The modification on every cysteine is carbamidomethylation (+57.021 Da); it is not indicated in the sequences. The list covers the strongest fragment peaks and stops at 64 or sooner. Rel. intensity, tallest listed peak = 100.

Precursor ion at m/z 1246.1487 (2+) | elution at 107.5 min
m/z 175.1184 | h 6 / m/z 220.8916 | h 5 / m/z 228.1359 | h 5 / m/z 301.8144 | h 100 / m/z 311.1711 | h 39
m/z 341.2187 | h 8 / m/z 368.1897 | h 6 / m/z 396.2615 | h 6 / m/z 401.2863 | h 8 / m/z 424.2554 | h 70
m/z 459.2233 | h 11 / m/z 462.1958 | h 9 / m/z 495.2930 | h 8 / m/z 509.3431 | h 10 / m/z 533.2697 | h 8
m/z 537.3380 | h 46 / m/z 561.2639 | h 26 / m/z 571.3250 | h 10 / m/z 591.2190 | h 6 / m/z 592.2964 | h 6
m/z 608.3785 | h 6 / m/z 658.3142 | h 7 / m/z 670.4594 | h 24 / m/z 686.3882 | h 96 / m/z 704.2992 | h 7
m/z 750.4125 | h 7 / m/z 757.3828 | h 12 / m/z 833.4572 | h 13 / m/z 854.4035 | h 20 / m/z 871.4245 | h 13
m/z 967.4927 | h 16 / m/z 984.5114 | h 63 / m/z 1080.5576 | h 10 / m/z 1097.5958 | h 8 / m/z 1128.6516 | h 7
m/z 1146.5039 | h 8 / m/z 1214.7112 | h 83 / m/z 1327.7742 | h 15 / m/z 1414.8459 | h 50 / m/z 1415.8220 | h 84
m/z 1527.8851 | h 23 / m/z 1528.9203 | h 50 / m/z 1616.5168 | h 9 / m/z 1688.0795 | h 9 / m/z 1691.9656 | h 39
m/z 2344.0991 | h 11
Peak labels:
y1 +R 175.1184
y3 +IL 401.2863
y6 +GLV 670.4594
y11 1214.7112
y12 +L 1327.7742
y13 +S 1414.8459
y14 +I 1527.8851
y19-H2O++ 1080.5576
b10-H2O 1146.5039
Best match: AELEDDQYISLSNTLEGLVILR 0.90
Mods: none
Molecular formula: C109H179N27O39
Monoisotopic mass: 2490.2853 Da
Error: -1.0 ppm
Share of listed intensity explained: 21%
Cleavages seen: 7 of 21
Species: Sordaria macrospora
Neutral mass: 2490.283 Da
Order not shown by the fragments: A1-Y8, S12-E16, G17-V19

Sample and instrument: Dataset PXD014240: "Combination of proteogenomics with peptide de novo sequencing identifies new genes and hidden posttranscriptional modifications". Taxon: Sordaria macrospora. Conditions of this sample: strain: R19027 (wild type); genotype: wild type; genome: PRJNA391581; material: mycelium; time: 7 days; medium: BMM liquid medium; method: trypsin digestion, pH 8. Proteins were proteolysed with trypsin.